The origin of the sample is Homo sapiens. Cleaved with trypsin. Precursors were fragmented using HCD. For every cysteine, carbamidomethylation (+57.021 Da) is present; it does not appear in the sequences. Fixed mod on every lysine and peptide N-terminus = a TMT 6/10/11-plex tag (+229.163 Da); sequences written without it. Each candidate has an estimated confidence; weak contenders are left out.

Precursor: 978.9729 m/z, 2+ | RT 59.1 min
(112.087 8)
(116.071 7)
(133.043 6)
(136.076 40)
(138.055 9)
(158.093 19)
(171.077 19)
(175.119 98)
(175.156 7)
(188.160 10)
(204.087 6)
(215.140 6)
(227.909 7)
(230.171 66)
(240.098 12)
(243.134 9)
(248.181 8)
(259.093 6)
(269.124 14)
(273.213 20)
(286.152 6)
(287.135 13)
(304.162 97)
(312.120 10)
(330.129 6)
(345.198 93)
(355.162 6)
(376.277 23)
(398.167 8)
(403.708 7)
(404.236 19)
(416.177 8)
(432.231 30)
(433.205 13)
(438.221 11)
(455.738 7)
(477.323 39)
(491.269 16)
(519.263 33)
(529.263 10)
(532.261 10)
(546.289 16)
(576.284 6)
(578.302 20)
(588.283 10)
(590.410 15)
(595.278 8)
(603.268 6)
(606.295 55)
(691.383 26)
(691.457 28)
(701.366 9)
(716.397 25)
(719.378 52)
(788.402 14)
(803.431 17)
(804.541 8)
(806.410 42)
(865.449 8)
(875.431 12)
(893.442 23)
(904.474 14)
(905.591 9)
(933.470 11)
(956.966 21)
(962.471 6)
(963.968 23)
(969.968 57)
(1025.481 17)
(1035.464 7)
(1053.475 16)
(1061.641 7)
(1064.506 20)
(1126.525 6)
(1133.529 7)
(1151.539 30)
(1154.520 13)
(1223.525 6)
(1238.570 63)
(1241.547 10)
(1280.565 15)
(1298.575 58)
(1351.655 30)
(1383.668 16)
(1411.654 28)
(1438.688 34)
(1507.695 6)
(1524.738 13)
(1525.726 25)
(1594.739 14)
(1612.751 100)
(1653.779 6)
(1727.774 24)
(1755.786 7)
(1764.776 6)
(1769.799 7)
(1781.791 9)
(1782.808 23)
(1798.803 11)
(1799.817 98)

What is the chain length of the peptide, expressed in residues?
Peptide length = 16 residues.

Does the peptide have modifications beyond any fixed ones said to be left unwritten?
Nope.

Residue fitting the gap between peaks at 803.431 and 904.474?
With a residue mass of 101.048, threonine (T) matches the gap of 101.043.

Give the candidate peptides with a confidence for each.
DSSSLSSCTSGILEER [0.99]

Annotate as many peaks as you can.
175.12  y1
304.16  y2
433.21  y3
546.29  y4
716.40  y6
803.43  y7
904.47  y8
1064.51  y9
1151.54  y10
1238.57  y11
1351.66  y12
1438.69  y13
1525.73  y14
1612.75  y15
345.20  b1
432.23  b2
519.26  b3
606.30  b4
719.38  b5
806.41  b6
893.44  b7
1053.48  b8
1154.52  b9
1241.55  b10
1298.58  b11
1411.65  b12
1524.74  b13
1653.78  b14
158.09  y1-NH3
286.15  y2-H2O
287.14  y2-NH3
416.18  y3-NH3
529.26  y4-NH3
1133.53  y10-H2O
1507.70  y14-H2O
1594.74  y15-H2O
588.28  b4-H2O
701.37  b5-H2O
788.40  b6-H2O
875.43  b7-H2O
1035.46  b8-H2O
1280.57  b11-H2O
404.24  a2
491.27  a3
578.30  a4
691.38  a5
865.45  a7
1025.48  a8
1126.53  a9
1383.67  a12
969.97  precursor-H2O++
215.14  int LE-CO
243.13  int LE
259.09  int EE
112.09  imm. R-NH3
133.04  imm. C(cam)
230.17  tag ion

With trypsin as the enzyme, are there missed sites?
Zero.

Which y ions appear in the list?
y1, y2, y3, y4, y6, y7, y8, y9, y10, y11, y12, y13, y14 and y15.

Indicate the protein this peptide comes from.
Cdc42 effector protein 4 (CDC42EP4, Q9H3Q1), residues 306 to 321.